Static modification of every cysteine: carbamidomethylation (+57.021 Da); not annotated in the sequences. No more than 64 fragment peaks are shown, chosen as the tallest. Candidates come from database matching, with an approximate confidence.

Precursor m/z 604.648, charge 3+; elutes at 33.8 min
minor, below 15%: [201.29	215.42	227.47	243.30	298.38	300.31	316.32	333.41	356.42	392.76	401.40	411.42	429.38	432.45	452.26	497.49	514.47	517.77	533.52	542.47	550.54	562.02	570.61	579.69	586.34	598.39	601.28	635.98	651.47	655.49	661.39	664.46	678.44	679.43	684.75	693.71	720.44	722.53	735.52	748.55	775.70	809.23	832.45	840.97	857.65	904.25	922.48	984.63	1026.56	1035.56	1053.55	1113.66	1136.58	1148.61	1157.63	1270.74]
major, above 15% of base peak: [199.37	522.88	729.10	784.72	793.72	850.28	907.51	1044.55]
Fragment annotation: y3 +TGR at 333.41, y4 +V at 432.45, y5 +T at 533.52, y6 +M at 664.46, y7 +A at 735.52, y9 +GD at 907.51, y10 +H at 1044.55, y10^2+ at 522.88, y11 +L at 1157.63, y11^2+ at 579.69, y12^2+ +L at 635.98, y13^2+ +D at 693.71, y14^2+ +A at 729.10, y15^2+ +E at 793.72, y16^2+ +L at 850.28, b2 +LL at 227.47, b5 +EAD at 542.47, y3-NH3 at 316.32, y15-H2O^2+ at 784.72, y16-H2O^2+ at 840.97, a2 at 199.37
Rank 1: LLEADLLHGDAMTVTGR
Probability: 99%
Modified residues: none; Formula: C77H130N22O26S; Calculated mass: 1810.9247 Da; Intensity explained: 85%; Bond coverage: 13 of 16; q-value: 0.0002

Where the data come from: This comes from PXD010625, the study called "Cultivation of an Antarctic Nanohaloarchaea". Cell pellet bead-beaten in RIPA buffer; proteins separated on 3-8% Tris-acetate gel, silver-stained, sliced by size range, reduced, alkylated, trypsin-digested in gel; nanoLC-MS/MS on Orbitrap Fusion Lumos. Digestion: trypsin. Instrument used: Orbitrap Fusion Lumos. Fragment masses are of low resolution, good to about 0.5 m/z.